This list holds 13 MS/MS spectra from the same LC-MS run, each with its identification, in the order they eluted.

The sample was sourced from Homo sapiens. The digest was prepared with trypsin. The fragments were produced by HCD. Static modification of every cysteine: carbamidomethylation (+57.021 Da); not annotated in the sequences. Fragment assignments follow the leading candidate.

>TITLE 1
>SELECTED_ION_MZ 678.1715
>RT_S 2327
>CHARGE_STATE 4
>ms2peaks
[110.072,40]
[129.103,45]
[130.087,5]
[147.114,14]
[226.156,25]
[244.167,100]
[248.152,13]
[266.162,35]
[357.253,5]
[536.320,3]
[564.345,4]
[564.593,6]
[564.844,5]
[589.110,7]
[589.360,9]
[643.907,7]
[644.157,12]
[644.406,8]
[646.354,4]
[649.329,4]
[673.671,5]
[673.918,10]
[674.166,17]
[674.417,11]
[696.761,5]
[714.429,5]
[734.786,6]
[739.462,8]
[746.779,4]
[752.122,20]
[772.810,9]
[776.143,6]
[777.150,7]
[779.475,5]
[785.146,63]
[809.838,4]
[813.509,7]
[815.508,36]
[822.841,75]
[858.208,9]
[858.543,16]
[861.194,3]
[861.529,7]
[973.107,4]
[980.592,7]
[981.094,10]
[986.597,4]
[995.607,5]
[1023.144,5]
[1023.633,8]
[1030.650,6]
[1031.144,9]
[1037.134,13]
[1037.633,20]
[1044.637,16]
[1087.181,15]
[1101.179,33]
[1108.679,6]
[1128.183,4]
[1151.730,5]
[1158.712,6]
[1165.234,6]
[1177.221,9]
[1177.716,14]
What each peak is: y1 at 147.114; y2 at 244.167; y3 at 357.253; y20++ at 1158.712; y20+++ at 772.810; y21+++ at 815.508; y22+++ at 858.208; y22++++ at 643.907; b2 at 266.162; b18+++ at 714.429; b19+++ at 752.122; b20++ at 1177.221; b20+++ at 785.146; b21+++ at 822.841; y1-H2O at 129.103; y1-NH3 at 130.087; y2-H2O at 226.156; p-H2O++++ at 673.671; p-NH3++++ at 673.918; H immonium at 110.072; y22++++ isotope at 644.157; y22++++ 2nd isotope at 644.406; p-NH3++++ isotope at 674.166; p-NH3++++ 2nd isotope at 674.417; y22+++ isotope at 858.543; b20++ isotope at 1177.716
Suggested sequence: HKKTAAQVLIRFHIQRNVIVIPK
ID confidence: very strong, 99%
Chemical formula: C125H213N39O28
Bonds covered: 8 of 22
Protein's organism: Homo sapiens

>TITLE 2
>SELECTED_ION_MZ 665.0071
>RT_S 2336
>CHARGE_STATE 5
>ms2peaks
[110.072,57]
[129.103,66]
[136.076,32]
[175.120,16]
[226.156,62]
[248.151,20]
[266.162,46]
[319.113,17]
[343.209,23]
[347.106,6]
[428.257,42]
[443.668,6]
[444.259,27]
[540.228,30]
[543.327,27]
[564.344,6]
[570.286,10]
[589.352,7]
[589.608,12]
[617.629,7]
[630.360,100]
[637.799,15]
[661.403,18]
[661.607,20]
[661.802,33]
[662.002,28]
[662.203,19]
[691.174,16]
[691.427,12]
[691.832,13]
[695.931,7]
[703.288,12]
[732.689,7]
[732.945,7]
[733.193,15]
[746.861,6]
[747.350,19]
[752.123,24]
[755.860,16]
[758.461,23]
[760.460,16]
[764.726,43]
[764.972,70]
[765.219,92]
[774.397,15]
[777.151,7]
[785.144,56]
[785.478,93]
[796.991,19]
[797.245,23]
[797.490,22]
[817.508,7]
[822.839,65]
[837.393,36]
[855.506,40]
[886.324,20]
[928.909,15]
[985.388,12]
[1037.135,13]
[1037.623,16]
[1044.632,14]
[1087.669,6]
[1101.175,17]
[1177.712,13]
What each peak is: y1 at 175.120; y3 at 343.209; y4 at 444.259; y5 at 543.327; y6 at 630.360; y7 at 758.461; y8 at 855.506; y8++ at 428.257; b2 at 266.162; b19+++ at 752.123; b20+++ at 785.144; b21+++ at 822.839; p-H2O^5 at 661.403; p-NH3^5 at 661.607; H immonium at 110.072; p-NH3^5 isotope at 661.802; p-NH3^5 2nd isotope at 662.002; p-NH3^5 3rd isotope at 662.203; b20+++ isotope at 785.478
Suggested sequence: HKKTAAQVLIRFHIQRNVIVIPKSVTPAR
ID confidence: strong, 90%
Chemical formula: C151H258N48O36
Bonds covered: 10 of 28
Protein's organism: Homo sapiens

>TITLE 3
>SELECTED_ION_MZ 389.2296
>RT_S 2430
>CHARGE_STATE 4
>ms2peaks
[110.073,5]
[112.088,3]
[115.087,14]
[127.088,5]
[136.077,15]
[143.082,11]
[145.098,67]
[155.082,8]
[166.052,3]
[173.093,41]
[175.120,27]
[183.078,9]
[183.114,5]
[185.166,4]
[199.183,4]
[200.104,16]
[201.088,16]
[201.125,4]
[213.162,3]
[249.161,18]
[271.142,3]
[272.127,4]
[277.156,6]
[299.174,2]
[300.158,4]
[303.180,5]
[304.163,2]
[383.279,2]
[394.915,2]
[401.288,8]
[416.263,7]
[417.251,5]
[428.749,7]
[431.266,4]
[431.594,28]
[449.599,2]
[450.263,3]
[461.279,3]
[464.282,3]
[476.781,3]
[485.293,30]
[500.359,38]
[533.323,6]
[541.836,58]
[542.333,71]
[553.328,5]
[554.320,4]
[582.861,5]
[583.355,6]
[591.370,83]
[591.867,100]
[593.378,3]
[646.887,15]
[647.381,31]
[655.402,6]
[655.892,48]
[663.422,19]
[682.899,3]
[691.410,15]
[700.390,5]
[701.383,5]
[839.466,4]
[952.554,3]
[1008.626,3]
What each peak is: y1 at 175.120; y2 at 303.180; y3 at 416.263; y4 at 553.328; y5 at 700.390; y6++ at 428.749; y7++ at 485.293; y8++ at 541.836; y9++ at 591.370; y10++ at 655.892; y11++ at 691.410; y11+++ at 461.279; b2 at 173.093; y6-NH3 at 839.466; y7-NH3 at 952.554; y7-NH3++ at 476.781; y8-NH3++ at 533.323; y9-NH3++ at 582.861; y10-NH3++ at 647.381; y11-NH3++ at 682.899; b2-H2O at 155.082; a2 at 145.098; int AA-CO at 115.087; int AA at 143.082; int VL-CO at 185.166; int AQ[+0.9840] at 201.088; int VL at 213.162; int AAQ[+0.9840] at 272.127; int AQ[+0.9840]V at 300.158; int LIR at 383.279; int IRFH at 554.320; H immonium at 110.073; R-NH3 immonium at 112.088; y8++ isotope at 542.333; y9++ isotope at 591.867
Suggested sequence: TAAQ[+0.9840]VLIRFHIQR
ID confidence: very strong, 99%
Chemical formula: C70H116N22O18
Bonds covered: 11 of 12
Protein's organism: Homo sapiens

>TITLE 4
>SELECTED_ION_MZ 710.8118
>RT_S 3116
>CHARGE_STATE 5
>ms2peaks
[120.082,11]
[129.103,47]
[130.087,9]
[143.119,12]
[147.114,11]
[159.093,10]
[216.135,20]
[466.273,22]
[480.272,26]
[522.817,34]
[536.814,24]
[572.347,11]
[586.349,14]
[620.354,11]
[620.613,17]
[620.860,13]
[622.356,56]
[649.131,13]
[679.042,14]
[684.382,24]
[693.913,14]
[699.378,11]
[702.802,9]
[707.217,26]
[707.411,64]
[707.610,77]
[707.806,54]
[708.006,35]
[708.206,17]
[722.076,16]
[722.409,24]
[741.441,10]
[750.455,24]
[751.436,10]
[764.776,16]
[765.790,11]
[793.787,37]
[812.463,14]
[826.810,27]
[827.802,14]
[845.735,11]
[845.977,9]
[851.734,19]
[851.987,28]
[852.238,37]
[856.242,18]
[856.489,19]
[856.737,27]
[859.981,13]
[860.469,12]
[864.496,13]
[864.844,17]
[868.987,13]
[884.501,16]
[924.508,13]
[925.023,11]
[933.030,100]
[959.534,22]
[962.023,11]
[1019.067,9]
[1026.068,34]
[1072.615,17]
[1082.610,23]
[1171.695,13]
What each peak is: y1 at 147.114; y5 at 622.356; y14++ at 884.501; y15++ at 933.030; y16++ at 1026.068; y16+++ at 684.382; y17++ at 1082.610; y17+++ at 722.076; y18+++ at 764.776; y19+++ at 793.787; y20+++ at 826.810; y21+++ at 864.496; b6 at 699.378; b7 at 812.463; b8 at 959.534; b8++ at 480.272; b9 at 1072.615; b9++ at 536.814; b10 at 1171.695; b10++ at 586.349; b12++ at 693.913; b13++ at 750.455; y1-H2O at 129.103; y1-NH3 at 130.087; y12-H2O++ at 751.436; y15-NH3++ at 924.508; b11-H2O++ at 620.860; b13-H2O++ at 741.441; a2 at 143.119; p-H2O^5 at 707.217; p-NH3^5 at 707.411; int SK at 216.135; F immonium at 120.082; W immonium at 159.093; p-NH3^5 isotope at 707.610; p-NH3^5 2nd isotope at 707.806; p-NH3^5 3rd isotope at 708.006; y17+++ isotope at 722.409
Suggested sequence: AVKREDLFIVSKLWPTFFERPLVRKAFEK
ID confidence: strong, 90%
Chemical formula: C170H265N43O40
Bonds covered: 12 of 28
Protein's organism: Homo sapiens

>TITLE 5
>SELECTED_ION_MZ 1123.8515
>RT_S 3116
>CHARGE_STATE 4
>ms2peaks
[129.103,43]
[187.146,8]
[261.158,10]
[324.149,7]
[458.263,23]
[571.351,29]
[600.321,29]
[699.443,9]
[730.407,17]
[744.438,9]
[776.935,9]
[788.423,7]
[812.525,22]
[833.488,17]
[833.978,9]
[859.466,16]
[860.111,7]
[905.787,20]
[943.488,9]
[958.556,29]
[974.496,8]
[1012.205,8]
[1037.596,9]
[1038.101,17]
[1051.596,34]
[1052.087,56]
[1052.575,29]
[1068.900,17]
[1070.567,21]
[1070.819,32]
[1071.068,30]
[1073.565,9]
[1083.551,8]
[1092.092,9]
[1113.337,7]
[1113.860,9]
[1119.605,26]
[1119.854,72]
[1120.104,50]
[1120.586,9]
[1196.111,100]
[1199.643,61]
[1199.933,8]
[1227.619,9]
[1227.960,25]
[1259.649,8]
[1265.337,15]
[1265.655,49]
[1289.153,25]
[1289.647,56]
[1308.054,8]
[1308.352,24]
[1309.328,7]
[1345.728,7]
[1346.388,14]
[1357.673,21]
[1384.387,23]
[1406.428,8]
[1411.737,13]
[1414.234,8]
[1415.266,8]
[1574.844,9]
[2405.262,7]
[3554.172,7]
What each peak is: y3 at 261.158; y8 at 744.438; y9 at 859.466; y10 at 974.496; y12 at 1199.643; y12++ at 600.321; y14++ at 730.407; y15 at 1574.844; y21++ at 1083.551; y23++ at 1196.111; y24++ at 1289.153; y25++ at 1357.673; y26++ at 1414.234; y33+++ at 1227.619; y34+++ at 1265.337; y36+++ at 1345.728; b4 at 458.263; b5 at 571.351; b6 at 699.443; b7 at 812.525; b13++ at 776.935; b14++ at 833.488; b16++ at 958.556; b17++ at 1051.596; y1-H2O at 129.103; a2 at 187.146; p-NH3++++ at 1119.605; int HW at 324.149; p-NH3++++ isotope at 1119.854; p-NH3++++ 2nd isotope at 1120.104; y33+++ isotope at 1227.960; y24++ isotope at 1289.647
Suggested sequence: TLKDLKLSYLDVYLIHWPQGFKSGDDLFPKDDKGNAIGGK
ID confidence: strong, 90%
Chemical formula: C208H319N51O60
Bonds covered: 17 of 39
Protein's organism: Homo sapiens

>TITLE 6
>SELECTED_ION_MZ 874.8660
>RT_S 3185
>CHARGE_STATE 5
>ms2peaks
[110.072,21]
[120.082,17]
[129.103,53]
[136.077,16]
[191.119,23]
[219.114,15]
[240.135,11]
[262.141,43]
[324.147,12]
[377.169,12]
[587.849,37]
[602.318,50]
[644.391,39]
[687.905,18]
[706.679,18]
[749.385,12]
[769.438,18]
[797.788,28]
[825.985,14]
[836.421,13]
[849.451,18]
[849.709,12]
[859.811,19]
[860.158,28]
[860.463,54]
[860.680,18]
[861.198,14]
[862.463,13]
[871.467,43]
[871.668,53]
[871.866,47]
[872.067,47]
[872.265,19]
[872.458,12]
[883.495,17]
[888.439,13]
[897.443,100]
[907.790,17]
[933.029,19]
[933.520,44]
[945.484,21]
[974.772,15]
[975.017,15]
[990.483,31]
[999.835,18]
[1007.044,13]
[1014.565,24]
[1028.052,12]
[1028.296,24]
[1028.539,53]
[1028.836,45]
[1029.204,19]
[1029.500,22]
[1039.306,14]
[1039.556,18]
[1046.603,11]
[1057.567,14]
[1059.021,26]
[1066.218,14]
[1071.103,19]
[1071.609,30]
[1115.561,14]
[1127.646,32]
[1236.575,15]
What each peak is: y2 at 262.141; y3 at 377.169; y5 at 602.318; y6 at 749.385; y7 at 862.463; y11 at 1236.575; y16++ at 897.443; y17++ at 990.483; y18++ at 1059.021; y19++ at 1115.561; y27+++ at 1066.218; b2 at 219.114; b8 at 933.520; b9 at 1046.603; b10++ at 587.849; b11++ at 644.391; b12++ at 687.905; b13++ at 769.438; b14++ at 825.985; b15++ at 883.495; b16++ at 933.029; b17++ at 1014.565; b18++ at 1071.103; b19++ at 1127.646; b20+++ at 797.788; b21+++ at 859.811; y1-H2O at 129.103; y16-H2O++ at 888.439; a2 at 191.119; p-NH3^5 at 871.467; int HW at 324.147; H immonium at 110.072; F immonium at 120.082; Y immonium at 136.077; p-NH3^5 isotope at 871.668; p-NH3^5 2nd isotope at 871.866; p-NH3^5 3rd isotope at 872.067; b18++ isotope at 1071.609
Suggested sequence: AFEKTLKDLKLSYLDVYLIHWPQGFKSGDDLFPKDDK
ID confidence: very strong, 99%
Chemical formula: C206H309N47O58
Bonds covered: 21 of 36
Protein's organism: Homo sapiens

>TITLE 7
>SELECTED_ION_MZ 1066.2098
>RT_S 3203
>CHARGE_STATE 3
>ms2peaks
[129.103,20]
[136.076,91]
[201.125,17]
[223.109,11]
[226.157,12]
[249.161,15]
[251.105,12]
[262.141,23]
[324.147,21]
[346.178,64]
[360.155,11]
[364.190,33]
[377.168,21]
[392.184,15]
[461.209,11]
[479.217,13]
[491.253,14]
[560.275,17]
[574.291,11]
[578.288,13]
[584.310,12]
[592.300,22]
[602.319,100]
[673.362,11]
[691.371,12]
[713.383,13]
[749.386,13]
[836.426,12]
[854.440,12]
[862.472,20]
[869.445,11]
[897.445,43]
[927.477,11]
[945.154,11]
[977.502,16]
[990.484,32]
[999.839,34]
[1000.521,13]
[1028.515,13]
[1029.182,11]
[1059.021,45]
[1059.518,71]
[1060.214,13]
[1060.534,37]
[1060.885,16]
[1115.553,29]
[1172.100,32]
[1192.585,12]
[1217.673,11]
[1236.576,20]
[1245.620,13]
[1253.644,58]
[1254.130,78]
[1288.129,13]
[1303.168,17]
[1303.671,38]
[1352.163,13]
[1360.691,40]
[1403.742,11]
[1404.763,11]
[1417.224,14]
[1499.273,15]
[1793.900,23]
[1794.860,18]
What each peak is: y2 at 262.141; y3 at 377.168; y5 at 602.319; y6 at 749.386; y7 at 862.472; y8 at 977.502; y11 at 1236.576; y16 at 1793.900; y16++ at 897.445; y17++ at 990.484; y18++ at 1059.021; y19++ at 1115.553; y20++ at 1172.100; y21++ at 1253.644; y22++ at 1303.168; y23++ at 1360.691; y24++ at 1417.224; y24+++ at 945.154; y26+++ at 1028.515; b2 at 201.125; b3 at 364.190; b5 at 592.300; b6 at 691.371; b7 at 854.440; b10 at 1217.673; b11 at 1403.742; y1-H2O at 129.103; y5-H2O at 584.310; y23-NH3++ at 1352.163; b3-H2O at 346.178; b5-H2O at 574.291; b6-H2O at 673.362; b7-H2O at 836.426; p-H2O+++ at 1060.214; p-NH3+++ at 1060.534; int SY-CO at 223.109; int PK at 226.157; int SY at 251.105; int HW at 324.147; int YLD at 392.184; int SYLD at 479.217; int YLDV at 491.253; Y immonium at 136.076; y18++ isotope at 1059.518; y22++ isotope at 1303.671
Suggested sequence: LSYLDVYLIHWPQGFKSGDDLFPKDDK
ID confidence: very strong, 99%
Chemical formula: C151H218N34O43
Bonds covered: 18 of 26
Protein's organism: Homo sapiens

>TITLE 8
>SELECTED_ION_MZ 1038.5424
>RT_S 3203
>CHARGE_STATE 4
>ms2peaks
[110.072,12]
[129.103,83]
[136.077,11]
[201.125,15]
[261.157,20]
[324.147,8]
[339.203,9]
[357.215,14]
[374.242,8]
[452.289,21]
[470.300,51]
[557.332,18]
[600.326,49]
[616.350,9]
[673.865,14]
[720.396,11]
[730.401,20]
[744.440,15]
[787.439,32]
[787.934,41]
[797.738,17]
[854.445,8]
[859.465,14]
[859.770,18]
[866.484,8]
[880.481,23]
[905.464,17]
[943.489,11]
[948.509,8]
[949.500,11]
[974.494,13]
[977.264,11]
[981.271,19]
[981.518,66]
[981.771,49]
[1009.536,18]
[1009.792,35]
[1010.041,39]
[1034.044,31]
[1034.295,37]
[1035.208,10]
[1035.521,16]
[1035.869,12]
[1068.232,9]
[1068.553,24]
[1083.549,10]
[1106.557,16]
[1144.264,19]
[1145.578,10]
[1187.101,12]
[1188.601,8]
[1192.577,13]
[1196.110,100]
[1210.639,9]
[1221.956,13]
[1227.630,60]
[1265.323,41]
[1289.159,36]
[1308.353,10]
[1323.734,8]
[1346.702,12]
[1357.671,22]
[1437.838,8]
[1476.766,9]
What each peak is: y3 at 261.157; y4 at 374.242; y7 at 616.350; y8 at 744.440; y9 at 859.465; y10 at 974.494; y12++ at 600.326; y13 at 1346.702; y13++ at 673.865; y14++ at 730.401; y19++ at 981.518; y21++ at 1083.549; y23++ at 1196.110; y23+++ at 797.738; y24++ at 1289.159; y24+++ at 859.770; y25++ at 1357.671; y25+++ at 905.464; y28+++ at 1035.208; y29+++ at 1068.232; y30+++ at 1106.557; y31+++ at 1144.264; y33+++ at 1227.630; y34+++ at 1265.323; y35++++ at 981.271; y36++++ at 1009.536; b3 at 357.215; b4 at 470.300; b5 at 557.332; b6 at 720.396; b8 at 948.509; b10 at 1210.639; b11 at 1323.734; b13++ at 787.439; b14++ at 880.481; y1-H2O at 129.103; y23-H2O++ at 1187.101; b3-H2O at 339.203; b4-H2O at 452.289; a2 at 201.125; p-NH3++++ at 1034.044; int HW at 324.147; H immonium at 110.072; Y immonium at 136.077; b13++ isotope at 787.934; y36++++ isotope at 1009.792; y36++++ 2nd isotope at 1010.041; p-NH3++++ isotope at 1034.295
Suggested sequence: DLKLSYLDVYLIHWPQGFKSGDDLFPKDDKGNAIGGK picked at isotope +1
ID confidence: strong, 90%
Chemical formula: C192H289N47O56
Bonds covered: 25 of 36
Protein's organism: Homo sapiens

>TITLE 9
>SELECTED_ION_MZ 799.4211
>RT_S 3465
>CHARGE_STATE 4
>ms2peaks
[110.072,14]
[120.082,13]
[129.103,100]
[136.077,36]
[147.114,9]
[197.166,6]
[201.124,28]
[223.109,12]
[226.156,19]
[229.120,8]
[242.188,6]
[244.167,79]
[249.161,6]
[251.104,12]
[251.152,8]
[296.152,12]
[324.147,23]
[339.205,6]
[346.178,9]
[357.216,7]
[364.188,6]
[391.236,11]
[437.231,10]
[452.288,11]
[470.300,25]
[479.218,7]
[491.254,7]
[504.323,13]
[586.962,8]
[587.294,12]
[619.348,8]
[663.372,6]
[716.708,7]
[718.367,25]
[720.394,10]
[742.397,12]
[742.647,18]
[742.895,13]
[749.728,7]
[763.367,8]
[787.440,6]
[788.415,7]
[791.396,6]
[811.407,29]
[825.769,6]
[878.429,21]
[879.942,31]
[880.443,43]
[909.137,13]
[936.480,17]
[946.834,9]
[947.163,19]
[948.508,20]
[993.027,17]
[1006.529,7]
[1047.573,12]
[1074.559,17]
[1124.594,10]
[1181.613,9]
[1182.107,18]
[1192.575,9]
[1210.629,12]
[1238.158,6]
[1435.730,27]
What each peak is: y1 at 147.114; y2 at 244.167; y3 at 391.236; y4 at 504.323; y5 at 619.348; y7 at 791.396; y8 at 878.429; y9 at 1006.529; y13 at 1435.730; y13++ at 718.367; y14++ at 811.407; y15++ at 879.942; y15+++ at 586.962; y16++ at 936.480; y18++ at 1074.559; y18+++ at 716.708; y19+++ at 749.728; y20++ at 1181.613; y21++ at 1238.158; y21+++ at 825.769; y23+++ at 909.137; y24+++ at 946.834; y25++++ at 742.397; b2 at 229.120; b3 at 357.216; b4 at 470.300; b6 at 720.394; b8 at 948.508; b9 at 1047.573; b10 at 1210.629; b13++ at 787.440; b16++ at 993.027; y1-H2O at 129.103; y2-H2O at 226.156; b3-H2O at 339.205; b4-H2O at 452.288; a2 at 201.124; int SY-CO at 223.109; int LK at 242.188; int SY at 251.104; int IH at 251.152; int HW-CO at 296.152; int HW at 324.147; int LSY-H2O at 346.178; int LSY at 364.188; int IHW at 437.231; int SYLD at 479.218; int YLDV at 491.254; H immonium at 110.072; F immonium at 120.082; Y immonium at 136.077; y15+++ isotope at 587.294; y25++++ isotope at 742.647; y25++++ 2nd isotope at 742.895; y15++ isotope at 880.443; y24+++ isotope at 947.163; y20++ isotope at 1182.107
Suggested sequence: DLKLSYLDVYLIHWPQGFKSGDDLFPK
ID confidence: very strong, 99%
Chemical formula: C153H224N34O41
Bonds covered: 21 of 26
Protein's organism: Homo sapiens

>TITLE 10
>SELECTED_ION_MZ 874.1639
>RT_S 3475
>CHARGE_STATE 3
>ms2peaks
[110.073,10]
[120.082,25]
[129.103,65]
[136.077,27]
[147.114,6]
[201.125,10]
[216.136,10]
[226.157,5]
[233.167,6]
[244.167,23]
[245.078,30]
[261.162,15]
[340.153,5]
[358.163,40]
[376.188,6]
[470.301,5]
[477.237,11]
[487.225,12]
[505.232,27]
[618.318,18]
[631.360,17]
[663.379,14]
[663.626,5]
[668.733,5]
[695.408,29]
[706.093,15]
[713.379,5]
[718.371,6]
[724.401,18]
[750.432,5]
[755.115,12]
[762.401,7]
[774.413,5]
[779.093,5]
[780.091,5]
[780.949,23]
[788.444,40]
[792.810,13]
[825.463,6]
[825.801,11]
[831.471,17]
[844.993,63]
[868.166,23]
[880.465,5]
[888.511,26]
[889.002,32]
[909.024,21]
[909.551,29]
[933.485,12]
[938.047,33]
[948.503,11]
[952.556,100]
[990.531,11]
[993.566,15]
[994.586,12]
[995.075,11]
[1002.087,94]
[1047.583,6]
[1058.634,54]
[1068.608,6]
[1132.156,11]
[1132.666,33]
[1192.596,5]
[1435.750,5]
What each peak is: y1 at 147.114; y11++ at 695.408; y12++ at 788.444; y13++ at 844.993; y15++ at 952.556; y16++ at 1002.087; y17++ at 1058.634; y18++ at 1132.156; y18+++ at 755.115; y19+++ at 792.810; b2 at 245.078; b3 at 358.163; b4 at 505.232; b5 at 618.318; y1-H2O at 129.103; y16-NH3++ at 993.566; b3-H2O at 340.153; b4-H2O at 487.225; a4 at 477.237; p-H2O+++ at 868.166; int SK at 216.136; int LF-CO at 233.167; int LF at 261.162; int DLF at 376.188; F immonium at 120.082
Suggested sequence: EDLFIVSKLWPTFFERPLVRK
ID confidence: very strong, 99%
Chemical formula: C127H194N30O30
Bonds covered: 9 of 20
Protein's organism: Homo sapiens

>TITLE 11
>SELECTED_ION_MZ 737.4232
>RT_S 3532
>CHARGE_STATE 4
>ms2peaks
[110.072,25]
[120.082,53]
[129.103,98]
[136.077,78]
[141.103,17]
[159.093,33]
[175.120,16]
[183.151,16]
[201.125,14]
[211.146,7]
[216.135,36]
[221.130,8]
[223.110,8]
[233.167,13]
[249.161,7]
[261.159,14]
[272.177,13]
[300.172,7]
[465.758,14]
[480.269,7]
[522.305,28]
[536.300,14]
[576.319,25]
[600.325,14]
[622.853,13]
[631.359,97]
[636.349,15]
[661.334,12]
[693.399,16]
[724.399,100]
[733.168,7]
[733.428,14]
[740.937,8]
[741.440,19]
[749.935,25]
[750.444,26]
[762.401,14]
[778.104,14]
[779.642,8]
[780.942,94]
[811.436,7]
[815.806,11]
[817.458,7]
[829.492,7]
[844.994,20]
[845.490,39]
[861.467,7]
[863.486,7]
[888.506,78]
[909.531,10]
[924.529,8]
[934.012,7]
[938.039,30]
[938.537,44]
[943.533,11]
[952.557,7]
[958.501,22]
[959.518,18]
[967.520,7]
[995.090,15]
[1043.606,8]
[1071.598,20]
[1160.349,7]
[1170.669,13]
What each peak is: y1 at 175.120; y10++ at 631.359; y11++ at 724.399; y12++ at 780.942; y13++ at 844.994; y14++ at 888.506; y15++ at 938.039; b8 at 959.518; b8++ at 480.269; b13++ at 750.444; y10-NH3++ at 622.853; b3-H2O++ at 141.103; b13-H2O++ at 741.440; p-NH3++++ at 733.168; int PL-CO at 183.151; int PL at 211.146; int SK at 216.135; int LF-CO at 233.167; int LF at 261.159; int LW-CO at 272.177; int LW at 300.172; F immonium at 120.082; W immonium at 159.093; y13++ isotope at 845.490; y15++ isotope at 938.537
Suggested sequence: AVKREDLFIVSKLWPTFFERPLVR
ID confidence: strong, 90%
Chemical formula: C141H220N36O33
Bonds covered: 8 of 23
Protein's organism: Homo sapiens

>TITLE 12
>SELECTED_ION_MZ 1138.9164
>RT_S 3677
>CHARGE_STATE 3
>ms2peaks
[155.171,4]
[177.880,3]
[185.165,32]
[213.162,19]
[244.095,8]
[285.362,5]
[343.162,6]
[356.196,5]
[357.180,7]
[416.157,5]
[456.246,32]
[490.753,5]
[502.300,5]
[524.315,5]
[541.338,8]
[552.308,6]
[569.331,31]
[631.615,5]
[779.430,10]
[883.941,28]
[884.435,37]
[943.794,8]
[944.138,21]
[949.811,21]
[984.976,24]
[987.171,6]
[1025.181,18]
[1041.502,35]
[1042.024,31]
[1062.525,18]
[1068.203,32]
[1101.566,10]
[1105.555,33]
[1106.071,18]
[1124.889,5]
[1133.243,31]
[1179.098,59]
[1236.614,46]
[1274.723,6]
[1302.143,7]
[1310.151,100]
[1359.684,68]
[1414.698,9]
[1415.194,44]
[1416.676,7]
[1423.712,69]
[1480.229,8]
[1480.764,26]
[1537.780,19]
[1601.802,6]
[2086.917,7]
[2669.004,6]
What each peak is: y14++ at 883.941; y16++ at 984.976; y17++ at 1041.502; y19++ at 1179.098; y20++ at 1236.614; y21++ at 1310.151; y22++ at 1359.684; y23++ at 1423.712; y25+++ at 1025.181; y26++ at 1601.802; y26+++ at 1068.203; b2 at 213.162; b4 at 456.246; b5 at 569.331; b19++ at 1105.555; y23-H2O++ at 1414.698; y23-NH3++ at 1415.194; b5-NH3 at 552.308; b7-NH3 at 779.430; a2 at 185.165; a5 at 541.338; p-NH3+++ at 1133.243; int EN at 244.095; int VEN at 343.162; int NIQ at 356.196; int ENI at 357.180; y14++ isotope at 884.435
Suggested sequence: IVENIQVFDFKLSDEEMATILSFNRNWR
ID confidence: strong, 90%
Chemical formula: C154H236N40O46S
Bonds covered: 12 of 27

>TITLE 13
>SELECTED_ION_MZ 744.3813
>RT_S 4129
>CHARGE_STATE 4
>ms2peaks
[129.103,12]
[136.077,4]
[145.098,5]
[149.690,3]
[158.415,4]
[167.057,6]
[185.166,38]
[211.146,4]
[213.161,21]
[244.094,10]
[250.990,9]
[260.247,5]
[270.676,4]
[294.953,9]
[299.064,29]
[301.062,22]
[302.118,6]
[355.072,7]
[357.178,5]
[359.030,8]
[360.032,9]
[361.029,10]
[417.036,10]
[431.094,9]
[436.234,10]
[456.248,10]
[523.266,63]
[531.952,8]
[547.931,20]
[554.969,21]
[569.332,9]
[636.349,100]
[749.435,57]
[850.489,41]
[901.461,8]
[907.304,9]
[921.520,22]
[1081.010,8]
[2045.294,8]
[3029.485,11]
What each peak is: y3 at 436.234; y4 at 523.266; y5 at 636.349; y6 at 749.435; y7 at 850.489; y8 at 921.520; b2 at 213.161; b4 at 456.248; b5 at 569.332; a2 at 185.166; int EN at 244.094; int ENI at 357.178
Suggested sequence: IVENIQVFDFKLSDEEM[+15.9949]ATILSFNR
ID confidence: strong, 90%
Chemical formula: C133H208N32O43S
Bonds covered: 9 of 24